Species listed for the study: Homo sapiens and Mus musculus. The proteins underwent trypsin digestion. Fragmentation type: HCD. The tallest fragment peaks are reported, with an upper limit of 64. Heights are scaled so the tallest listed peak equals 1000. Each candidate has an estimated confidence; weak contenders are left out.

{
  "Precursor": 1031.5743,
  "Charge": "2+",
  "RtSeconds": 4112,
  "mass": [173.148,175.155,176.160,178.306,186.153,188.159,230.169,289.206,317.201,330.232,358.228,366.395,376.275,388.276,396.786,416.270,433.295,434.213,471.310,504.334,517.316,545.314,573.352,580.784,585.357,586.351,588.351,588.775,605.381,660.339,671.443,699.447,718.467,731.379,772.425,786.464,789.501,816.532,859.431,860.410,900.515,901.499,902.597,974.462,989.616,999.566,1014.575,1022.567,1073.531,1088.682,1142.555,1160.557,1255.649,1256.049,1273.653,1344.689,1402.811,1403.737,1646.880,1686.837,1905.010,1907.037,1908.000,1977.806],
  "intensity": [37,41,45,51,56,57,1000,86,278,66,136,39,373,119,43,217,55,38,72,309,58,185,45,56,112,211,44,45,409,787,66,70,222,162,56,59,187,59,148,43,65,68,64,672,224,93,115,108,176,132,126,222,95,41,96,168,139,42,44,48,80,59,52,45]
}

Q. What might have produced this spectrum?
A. [+229.1629]-SVEDAQDVSLALTQK[+229.1629]
Match confidence: 99%

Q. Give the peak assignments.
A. 230.169 [intact tag]; 289.206 [a1]; 317.201 [b1]; 376.275 [y1]; 388.276 [a2]; 416.270 [b2]; 504.334 [y2]; 517.316 [a3]; 545.314 [b3]; 588.351 [y3-NH3]; 605.381 [y3]; 660.339 [b4]; 718.467 [y4]; 731.379 [b5]; 789.501 [y5]; 859.431 [b6]; 902.597 [y6]; 974.462 [b7]; 989.616 [y7]; 1022.567 [parent-H2O++]; 1073.531 [b8]; 1088.682 [y8]; 1142.555 [b9-H2O]; 1160.557 [b9]; 1255.649 [b10-H2O]; 1273.653 [b10]; 1344.689 [b11]; 1402.811 [y11]; 1646.880 [y13]